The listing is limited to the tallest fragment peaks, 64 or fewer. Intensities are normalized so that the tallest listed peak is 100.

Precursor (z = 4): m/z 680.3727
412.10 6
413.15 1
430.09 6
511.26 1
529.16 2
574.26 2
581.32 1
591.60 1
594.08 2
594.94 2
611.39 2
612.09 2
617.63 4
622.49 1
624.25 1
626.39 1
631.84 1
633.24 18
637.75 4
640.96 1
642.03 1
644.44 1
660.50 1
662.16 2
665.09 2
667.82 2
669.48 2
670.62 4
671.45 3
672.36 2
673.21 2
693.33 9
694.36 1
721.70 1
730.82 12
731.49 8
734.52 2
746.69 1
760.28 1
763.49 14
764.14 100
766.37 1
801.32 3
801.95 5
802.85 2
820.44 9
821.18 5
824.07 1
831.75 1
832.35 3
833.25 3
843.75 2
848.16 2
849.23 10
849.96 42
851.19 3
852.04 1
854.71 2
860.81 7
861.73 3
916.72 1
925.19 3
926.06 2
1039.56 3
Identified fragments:
| m/z | ion |
|---|---|
| 430.09 | b5 |
| 693.33 | y21^3+ |
| 730.82 | y22^3+ |
| 764.14 | y23^3+ |
| 820.44 | y25^3+ |
| 849.96 | y26^3+ |
First choice: TASGIVIPDAAAEKPDQGEVLAVGPGKK (confidence 90%)
Modifications: none | Calculated monoisotopic mass: 2717.4600 Da | Precursor error: +0.6 ppm | Share of listed intensity explained: 52% | Protein: Co-chaperonin GroES (groS_1, A0A1C0XII8)

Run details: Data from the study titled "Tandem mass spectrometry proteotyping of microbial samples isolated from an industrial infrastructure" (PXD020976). Protease for the digest: trypsin. Acquisition was done on LTQ Orbitrap. Low-resolution MS/MS; allow 0.5 m/z on fragment masses.